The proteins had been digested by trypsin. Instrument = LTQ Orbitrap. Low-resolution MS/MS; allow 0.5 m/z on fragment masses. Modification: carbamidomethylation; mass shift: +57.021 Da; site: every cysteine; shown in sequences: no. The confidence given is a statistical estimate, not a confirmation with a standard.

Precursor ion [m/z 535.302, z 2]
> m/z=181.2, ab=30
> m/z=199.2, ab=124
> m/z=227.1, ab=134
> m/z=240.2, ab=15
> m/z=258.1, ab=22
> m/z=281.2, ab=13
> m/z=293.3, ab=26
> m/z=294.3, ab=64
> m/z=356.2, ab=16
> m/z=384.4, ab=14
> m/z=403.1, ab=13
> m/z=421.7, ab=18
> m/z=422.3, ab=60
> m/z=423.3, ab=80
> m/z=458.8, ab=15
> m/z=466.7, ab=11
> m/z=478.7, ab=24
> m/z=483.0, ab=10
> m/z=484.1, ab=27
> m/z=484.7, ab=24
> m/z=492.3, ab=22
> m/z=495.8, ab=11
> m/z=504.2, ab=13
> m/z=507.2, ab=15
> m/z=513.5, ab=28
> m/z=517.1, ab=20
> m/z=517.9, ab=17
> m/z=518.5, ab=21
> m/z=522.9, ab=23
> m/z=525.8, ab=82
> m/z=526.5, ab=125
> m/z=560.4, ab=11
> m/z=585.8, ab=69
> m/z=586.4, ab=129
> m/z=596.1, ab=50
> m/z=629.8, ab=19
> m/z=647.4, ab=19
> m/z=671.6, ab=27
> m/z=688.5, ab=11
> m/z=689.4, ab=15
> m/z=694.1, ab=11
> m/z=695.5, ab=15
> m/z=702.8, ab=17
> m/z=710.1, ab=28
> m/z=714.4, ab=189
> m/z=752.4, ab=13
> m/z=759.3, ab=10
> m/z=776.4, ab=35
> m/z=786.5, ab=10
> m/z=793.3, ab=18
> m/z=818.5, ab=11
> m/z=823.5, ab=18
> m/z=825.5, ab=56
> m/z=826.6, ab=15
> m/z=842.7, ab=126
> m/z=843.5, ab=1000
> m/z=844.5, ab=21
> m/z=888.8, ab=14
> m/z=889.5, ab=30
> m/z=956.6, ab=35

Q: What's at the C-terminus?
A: R = arginine.

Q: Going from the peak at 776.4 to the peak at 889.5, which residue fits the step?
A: Observed 113.1, residue mass 113.1, matched to leucine or isoleucine (L/I).

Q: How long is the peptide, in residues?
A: 8 amino acid residues.

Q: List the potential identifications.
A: LIEQYELR(+6) - 99%

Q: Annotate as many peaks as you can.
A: {"181.2": "y1", "199.2": "a2", "227.1": "b2", "294.3": "y2", "422.3": "y6^2+", "423.3": "y3", "478.7": "y7^2+", "526.5": "parent-H2O^2+", "586.4": "y4", "714.4": "y5", "776.4": "b6", "825.5": "y6-H2O", "826.6": "y6-H2O isotope", "843.5": "y6", "844.5": "y6 isotope", "889.5": "b7", "956.6": "y7"}